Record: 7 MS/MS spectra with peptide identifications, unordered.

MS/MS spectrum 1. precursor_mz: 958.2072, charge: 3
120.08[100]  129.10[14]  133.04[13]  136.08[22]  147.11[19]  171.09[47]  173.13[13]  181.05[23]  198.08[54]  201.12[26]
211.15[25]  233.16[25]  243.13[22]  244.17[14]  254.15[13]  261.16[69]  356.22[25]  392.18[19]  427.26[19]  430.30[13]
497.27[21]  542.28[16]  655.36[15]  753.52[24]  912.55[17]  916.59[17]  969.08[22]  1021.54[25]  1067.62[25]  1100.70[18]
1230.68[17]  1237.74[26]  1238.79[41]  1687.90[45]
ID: AAIGTMDYIIDTISAVHALYPLLGLLK
Estimated probability: 90%
Bond coverage: 8 of 26; Residues the ladder does not order: A1-I9, D11-V16, A18-L19, P21-L23, G24-L26
Fragment annotation:
| m/z | ion |
|---|---|
| 129.10 | y1-H2O |
| 136.08 | imm Y |
| 147.11 | y1 |
| 430.30 | y4 |
| 753.52 | y7 |
| 912.55 | y17^2 |
| 916.59 | y8 |
| 969.08 | y18^2 |
| 1100.70 | y10 |
| 1237.74 | y11 |

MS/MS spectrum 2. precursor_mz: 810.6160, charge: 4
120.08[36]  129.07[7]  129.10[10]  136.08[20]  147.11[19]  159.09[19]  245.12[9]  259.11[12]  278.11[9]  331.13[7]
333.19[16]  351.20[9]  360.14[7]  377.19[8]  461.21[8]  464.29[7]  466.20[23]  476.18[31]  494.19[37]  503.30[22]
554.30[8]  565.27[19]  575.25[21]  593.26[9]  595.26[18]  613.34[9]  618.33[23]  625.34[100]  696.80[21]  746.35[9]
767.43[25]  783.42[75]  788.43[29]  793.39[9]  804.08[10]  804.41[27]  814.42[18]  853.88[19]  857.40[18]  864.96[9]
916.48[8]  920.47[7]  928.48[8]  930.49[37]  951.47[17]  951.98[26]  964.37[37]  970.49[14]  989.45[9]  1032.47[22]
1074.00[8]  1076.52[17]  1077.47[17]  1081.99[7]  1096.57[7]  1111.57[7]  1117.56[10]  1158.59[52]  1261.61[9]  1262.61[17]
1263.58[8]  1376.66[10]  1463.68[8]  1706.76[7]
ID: AGAC[Carbamidomethyl]STC[Carbamidomethyl]AGQIVSGNVDQSDGSFLEDSHLEK
Estimated probability: 90%
Bond coverage: 13 of 30; Residues the ladder does not order: A1-G2, A3-C4, S5-Q10, S13-V16, D17-Q18, S19-D20, G21-S22, E25-D26, S27-E30
Fragment annotation:
| m/z | ion |
|---|---|
| 120.08 | imm F |
| 129.07 | b2 |
| 129.10 | y1-H2O |
| 147.11 | y1 |
| 360.14 | b4 |
| 613.34 | y5 |
| 853.88 | y15^2 |
| 857.40 | y7 |
| 964.37 | b10 |
| 970.49 | y8 |
| 1032.47 | y19^2 |
| 1081.99 | y20^2 |
| 1117.56 | y9 |
| 1261.61 | y11 |
| 1463.68 | y13 |
| 1706.76 | y15 |

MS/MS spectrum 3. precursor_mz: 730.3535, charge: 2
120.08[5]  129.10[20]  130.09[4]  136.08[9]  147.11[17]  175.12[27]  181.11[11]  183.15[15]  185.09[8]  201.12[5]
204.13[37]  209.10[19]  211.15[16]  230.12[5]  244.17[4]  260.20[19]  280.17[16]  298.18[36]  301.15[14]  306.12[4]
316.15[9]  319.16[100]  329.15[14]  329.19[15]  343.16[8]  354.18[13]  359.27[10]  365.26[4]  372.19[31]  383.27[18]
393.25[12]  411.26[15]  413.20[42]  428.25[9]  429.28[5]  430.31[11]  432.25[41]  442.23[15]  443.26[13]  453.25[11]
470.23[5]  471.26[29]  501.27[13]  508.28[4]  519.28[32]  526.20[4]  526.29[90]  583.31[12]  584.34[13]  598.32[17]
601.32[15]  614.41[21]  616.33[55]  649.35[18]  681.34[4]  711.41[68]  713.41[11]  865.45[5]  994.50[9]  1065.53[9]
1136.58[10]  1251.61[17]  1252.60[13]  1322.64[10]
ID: HADAAEALSSANFR
Estimated probability: 90%
Bond coverage: 8 of 13; Residues the ladder does not order: A7-L8, S9-F13
Fragment annotation:
| m/z | ion |
|---|---|
| 120.08 | imm F |
| 175.12 | y1 |
| 181.11 | a2 |
| 209.10 | b2 |
| 306.12 | b3-H2O |
| 681.34 | y6 |
| 865.45 | y8 |
| 994.50 | y9 |
| 1065.53 | y10 |
| 1136.58 | y11 |
| 1251.61 | y12 |
| 1322.64 | y13 |

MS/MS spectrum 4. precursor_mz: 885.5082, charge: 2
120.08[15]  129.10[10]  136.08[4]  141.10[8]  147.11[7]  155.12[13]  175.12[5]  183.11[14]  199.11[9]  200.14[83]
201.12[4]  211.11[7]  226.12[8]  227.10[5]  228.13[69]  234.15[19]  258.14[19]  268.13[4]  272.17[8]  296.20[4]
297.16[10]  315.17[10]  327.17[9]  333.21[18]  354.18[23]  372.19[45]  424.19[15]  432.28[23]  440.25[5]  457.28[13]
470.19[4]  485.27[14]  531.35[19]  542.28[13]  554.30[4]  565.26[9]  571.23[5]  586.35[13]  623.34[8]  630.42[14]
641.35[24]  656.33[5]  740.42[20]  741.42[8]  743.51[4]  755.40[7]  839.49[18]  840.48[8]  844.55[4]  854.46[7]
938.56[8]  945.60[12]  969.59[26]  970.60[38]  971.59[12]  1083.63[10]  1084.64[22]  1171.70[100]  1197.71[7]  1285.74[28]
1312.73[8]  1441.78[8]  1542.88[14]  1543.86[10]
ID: NISGLNPETTLVVVVSK
Estimated probability: 99%
Bond coverage: 14 of 16; Residues the ladder does not order: N1-I2, P7-E8
Fragment annotation:
| m/z | ion |
|---|---|
| 129.10 | y1-H2O |
| 147.11 | y1 |
| 183.11 | internal-IS-H2O |
| 199.11 | internal-PE-CO |
| 200.14 | a2 |
| 201.12 | internal-IS |
| 211.11 | b2-NH3 |
| 227.10 | internal-PE |
| 228.13 | b2 |
| 234.15 | y2 |
| 258.14 | internal-ISG |
| 297.16 | b3-H2O |
| 315.17 | b3 |
| 333.21 | y3 |
| 354.18 | b4-H2O |
| 372.19 | b4 |
| 432.28 | y4 |
| 457.28 | a5 |
| 485.27 | b5 |
| 531.35 | y5 |
| 542.28 | internal-PETTL |
| 586.35 | y11^2 |
| 630.42 | y6 |
| 641.35 | internal-PETTLV |
| 743.51 | y7 |
| 844.55 | y8 |
| 945.60 | y9 |
| 1171.70 | y11 |
| 1285.74 | y12 |
| 1542.88 | y15 |

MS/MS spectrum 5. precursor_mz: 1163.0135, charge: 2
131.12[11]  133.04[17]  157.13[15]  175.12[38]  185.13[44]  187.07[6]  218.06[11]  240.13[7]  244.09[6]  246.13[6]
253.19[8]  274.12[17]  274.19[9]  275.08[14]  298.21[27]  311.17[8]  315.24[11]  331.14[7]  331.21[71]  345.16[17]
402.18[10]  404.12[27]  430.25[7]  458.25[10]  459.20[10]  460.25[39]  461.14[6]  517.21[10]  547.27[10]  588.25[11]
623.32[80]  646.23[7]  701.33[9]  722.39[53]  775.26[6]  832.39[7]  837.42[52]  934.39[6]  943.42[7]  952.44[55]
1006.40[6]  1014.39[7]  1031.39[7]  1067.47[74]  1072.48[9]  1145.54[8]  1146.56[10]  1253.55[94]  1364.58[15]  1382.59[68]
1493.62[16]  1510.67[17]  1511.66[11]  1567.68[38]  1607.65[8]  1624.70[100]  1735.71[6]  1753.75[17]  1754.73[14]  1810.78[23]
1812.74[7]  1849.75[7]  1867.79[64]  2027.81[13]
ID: LALC[Carbamidomethyl]GGEGGQEWDDDVYEGVR
Estimated probability: 99%
Bond coverage: 18 of 20; Residues the ladder does not order: L1-A2, G9-Q10
Fragment annotation:
| m/z | ion |
|---|---|
| 133.04 | imm C(cam) |
| 157.13 | a2 |
| 175.12 | y1 |
| 185.13 | b2 |
| 187.07 | internal-GE |
| 218.06 | internal-C[Carbamidomethyl]G |
| 244.09 | internal-GGE |
| 246.13 | internal-LC[Carbamidomethyl]-CO |
| 274.12 | internal-LC[Carbamidomethyl] |
| 274.19 | y2 |
| 275.08 | internal-C[Carbamidomethyl]GG |
| 298.21 | b3 |
| 331.21 | y3 |
| 345.16 | internal-ALC[Carbamidomethyl] |
| 402.18 | internal-ALC[Carbamidomethyl]G |
| 404.12 | internal-C[Carbamidomethyl]GGE |
| 430.25 | a4 |
| 458.25 | b4 |
| 460.25 | y4 |
| 623.32 | y5 |
| 701.33 | b7 |
| 722.39 | y6 |
| 837.42 | y7 |
| 934.39 | y17^2 |
| 952.44 | y8 |
| 1067.47 | y9 |
| 1072.48 | b11 |
| 1253.55 | y10 |
| 1364.58 | y11-H2O |
| 1382.59 | y11 |
| 1493.62 | y12-NH3 |
| 1567.68 | y13 |
| 1624.70 | y14 |
| 1735.71 | y15-H2O |
| 1753.75 | y15 |
| 1810.78 | y16 |
| 1849.75 | y17-H2O |
| 1867.79 | y17 |
| 2027.81 | y18 |

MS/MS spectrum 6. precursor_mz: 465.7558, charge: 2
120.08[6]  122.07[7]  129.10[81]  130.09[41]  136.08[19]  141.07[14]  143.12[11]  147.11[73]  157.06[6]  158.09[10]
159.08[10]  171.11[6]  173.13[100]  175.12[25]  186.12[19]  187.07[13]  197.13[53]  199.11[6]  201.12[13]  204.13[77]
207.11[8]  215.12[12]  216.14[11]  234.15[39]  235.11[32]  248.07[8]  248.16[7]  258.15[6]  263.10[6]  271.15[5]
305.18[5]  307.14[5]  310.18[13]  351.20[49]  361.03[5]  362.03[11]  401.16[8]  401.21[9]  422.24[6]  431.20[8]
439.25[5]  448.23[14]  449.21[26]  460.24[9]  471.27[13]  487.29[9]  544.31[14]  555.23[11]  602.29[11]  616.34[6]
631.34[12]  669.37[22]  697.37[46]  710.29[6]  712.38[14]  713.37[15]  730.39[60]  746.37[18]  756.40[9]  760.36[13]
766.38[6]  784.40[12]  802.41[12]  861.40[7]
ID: SLNRPESK
Estimated probability: 99%
Bond coverage: 6 of 7; Residues the ladder does not order: P5-E6
Fragment annotation:
| m/z | ion |
|---|---|
| 129.10 | y1-H2O |
| 130.09 | y1-NH3 |
| 147.11 | y1 |
| 173.13 | a2 |
| 201.12 | b2 |
| 216.14 | y2-H2O |
| 234.15 | y2 |
| 422.24 | y7^2 |
| 460.24 | y4 |
| 471.27 | b4 |
| 616.34 | y5 |
| 669.37 | a6 |
| 697.37 | b6 |
| 712.38 | y6-H2O |
| 713.37 | y6-NH3 |
| 730.39 | y6 |
| 756.40 | a7 |
| 766.38 | b7-H2O |
| 784.40 | b7 |

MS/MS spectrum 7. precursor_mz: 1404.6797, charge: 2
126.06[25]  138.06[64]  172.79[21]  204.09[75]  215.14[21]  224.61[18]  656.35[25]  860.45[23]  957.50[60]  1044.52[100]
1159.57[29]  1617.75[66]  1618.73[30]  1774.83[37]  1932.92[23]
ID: LTLSFDEASAGVAC[Carbamidomethyl]NLDSPGFHVLC[Carbamidomethyl]K
Estimated probability: 90%
Bond coverage: 7 of 25; Residues the ladder does not order: L1-T2, L3-V12, A13-L16, G20-F21, H22-K26
Fragment annotation:
| m/z | ion |
|---|---|
| 215.14 | b2 |
| 656.35 | y5 |
| 860.45 | y7 |
| 957.50 | y8 |
| 1044.52 | y9 |
| 1159.57 | y10 |
| 1617.75 | y14 |

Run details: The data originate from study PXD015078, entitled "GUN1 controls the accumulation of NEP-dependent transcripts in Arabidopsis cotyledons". Species sampled: Arabidopsis thaliana. Soluble proteins from ground 6 DAS seedlings in HEPES buffer, short SDS-PAGE, in-gel trypsin digestion; nanoLC on a 40 cm C18 column, 60 min gradient, Q Exactive HF DDA (top 30). Peptides were generated by digestion with trypsin.